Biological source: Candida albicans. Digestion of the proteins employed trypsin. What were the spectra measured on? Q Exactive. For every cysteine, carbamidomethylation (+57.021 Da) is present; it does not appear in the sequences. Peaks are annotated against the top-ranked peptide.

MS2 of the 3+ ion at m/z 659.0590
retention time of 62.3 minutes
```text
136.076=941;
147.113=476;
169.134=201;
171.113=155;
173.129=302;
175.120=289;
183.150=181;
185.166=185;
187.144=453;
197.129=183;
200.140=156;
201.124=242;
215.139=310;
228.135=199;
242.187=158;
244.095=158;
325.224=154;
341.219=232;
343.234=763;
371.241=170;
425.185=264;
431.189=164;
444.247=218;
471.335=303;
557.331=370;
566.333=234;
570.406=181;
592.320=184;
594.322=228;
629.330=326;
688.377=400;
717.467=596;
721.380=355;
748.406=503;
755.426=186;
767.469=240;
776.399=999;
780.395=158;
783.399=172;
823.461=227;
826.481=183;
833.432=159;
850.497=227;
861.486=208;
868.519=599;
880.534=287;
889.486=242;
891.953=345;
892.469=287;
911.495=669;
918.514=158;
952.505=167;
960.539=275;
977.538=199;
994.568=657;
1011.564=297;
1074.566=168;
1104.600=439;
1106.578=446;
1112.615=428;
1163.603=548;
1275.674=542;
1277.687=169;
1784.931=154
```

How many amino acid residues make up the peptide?
The peptide is 17 residues long.

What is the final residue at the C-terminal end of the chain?
K (lysine).

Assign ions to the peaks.
y1 = 147.113 | y3 = 343.234 | y4 = 471.335 | y5 = 570.406 | y6 = 717.467 | y7 = 880.534 | y8 = 994.568 | b2 = 201.124 | b5 = 557.331 | b7 = 767.469 | b8 = 868.519 | y3-H2O = 325.224 | y8-NH3 = 977.538 | b8-H2O = 850.497 | a2 = 173.129 | internal NYF = 425.185 | internal SLKD = 444.247 | Imm-Y = 136.076

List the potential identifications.
1. ISLKDPLTLNYFVKPVK, 99%
Probably co-isolated: LREETFIANEGVYTGQFIYAGKK, charge 4, m/z 659.34; its peaks: y5 = 566.333 | b5 = 629.330 | b6 = 776.399 | y7 = 826.481 | b7 = 889.486 | y9 = 1011.564 | b9 = 1074.566 | y10 = 1112.615 | y11 = 1275.674